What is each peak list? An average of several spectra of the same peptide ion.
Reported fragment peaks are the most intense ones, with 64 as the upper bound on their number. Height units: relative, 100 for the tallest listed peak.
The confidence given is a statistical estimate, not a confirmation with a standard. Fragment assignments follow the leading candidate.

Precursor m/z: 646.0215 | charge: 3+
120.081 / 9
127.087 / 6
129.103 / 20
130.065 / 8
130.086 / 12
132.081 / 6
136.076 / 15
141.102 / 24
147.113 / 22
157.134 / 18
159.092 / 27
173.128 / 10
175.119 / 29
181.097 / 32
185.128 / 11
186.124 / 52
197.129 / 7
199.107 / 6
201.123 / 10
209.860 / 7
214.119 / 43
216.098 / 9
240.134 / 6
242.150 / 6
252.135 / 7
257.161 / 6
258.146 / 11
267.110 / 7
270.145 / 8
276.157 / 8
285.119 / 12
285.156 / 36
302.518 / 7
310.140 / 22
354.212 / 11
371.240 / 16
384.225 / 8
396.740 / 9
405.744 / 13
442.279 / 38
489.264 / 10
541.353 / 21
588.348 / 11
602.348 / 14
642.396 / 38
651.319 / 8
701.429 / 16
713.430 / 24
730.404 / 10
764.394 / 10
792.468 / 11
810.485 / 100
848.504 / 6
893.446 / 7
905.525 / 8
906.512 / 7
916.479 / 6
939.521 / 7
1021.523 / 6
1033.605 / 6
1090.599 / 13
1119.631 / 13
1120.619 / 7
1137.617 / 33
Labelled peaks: 175.119 y1 +R | 371.240 y3 +PV | 186.124 y3^2 | 442.279 y4 +A | 541.353 y5 +V | 642.396 y6 +T | 713.430 y7 +A | 810.485 y8 +P | 405.744 y8^2 | 939.521 y9 +E | 1137.617 y11 +PT | 214.119 b2 +NV | 285.156 b3 +A | 384.225 b4 +V | 354.212 y3-NH3 | 792.468 y8-H2O | 396.740 y8-H2O^2 | 1119.631 y11-H2O | 257.161 a3 | 173.128 int. TV-CO | 181.097 int. PT-H2O | 197.129 int. PV | 199.107 int. PT | 201.123 int. TV | 252.135 int. PAT-H2O | 270.145 int. PAT | 1120.619 y11-H2O iso1
Candidate sequences: {"NVAVNSTLPTEPATVAPVR": "almost certain, 99%"}
PTMs: none | Calculated monoisotopic mass: 1935.0425 Da | Bonds covered: 12 of 18 | Organism: Escherichia coli

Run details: Organism(s): Escherichia coli. Fragmented by HCD.